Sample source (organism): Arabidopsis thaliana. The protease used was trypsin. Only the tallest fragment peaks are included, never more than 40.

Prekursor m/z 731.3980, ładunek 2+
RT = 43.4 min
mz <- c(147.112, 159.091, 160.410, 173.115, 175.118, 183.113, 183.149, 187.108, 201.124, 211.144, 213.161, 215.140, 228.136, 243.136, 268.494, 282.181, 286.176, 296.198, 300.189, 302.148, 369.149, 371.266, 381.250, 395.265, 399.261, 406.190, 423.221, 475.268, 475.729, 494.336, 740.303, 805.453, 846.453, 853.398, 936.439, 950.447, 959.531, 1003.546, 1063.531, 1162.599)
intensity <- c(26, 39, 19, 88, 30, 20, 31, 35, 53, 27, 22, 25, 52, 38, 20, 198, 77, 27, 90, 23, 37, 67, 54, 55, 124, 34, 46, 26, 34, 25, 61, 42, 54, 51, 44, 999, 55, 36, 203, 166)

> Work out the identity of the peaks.
147.112 → y(1) +K
423.221 → y(3) +FE
740.303 → y(6) +SDD
853.398 → y(7) +I
950.447 → y(8) +P
475.729 → y(8)++
1063.531 → y(9) +L
1162.599 → y(10) +V
201.124 → b(2) +LS
300.189 → b(3) +V
399.261 → b(4) +V
406.190 → y(3)-NH3
183.113 → b(2)-H2O
282.181 → b(3)-H2O
381.250 → b(4)-H2O
494.336 → b(5)-H2O
371.266 → a(4)
183.149 → int LP-CO
187.108 → int SV
211.144 → int LP
213.161 → int VL
286.176 → int SVV

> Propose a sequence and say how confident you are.
LSVVLPISDDFEK
Reliability: 0.99

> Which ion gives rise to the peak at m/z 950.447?
m/z 950.447, ion y(8), the last 8 residues (PISDDFEK), charge 1+.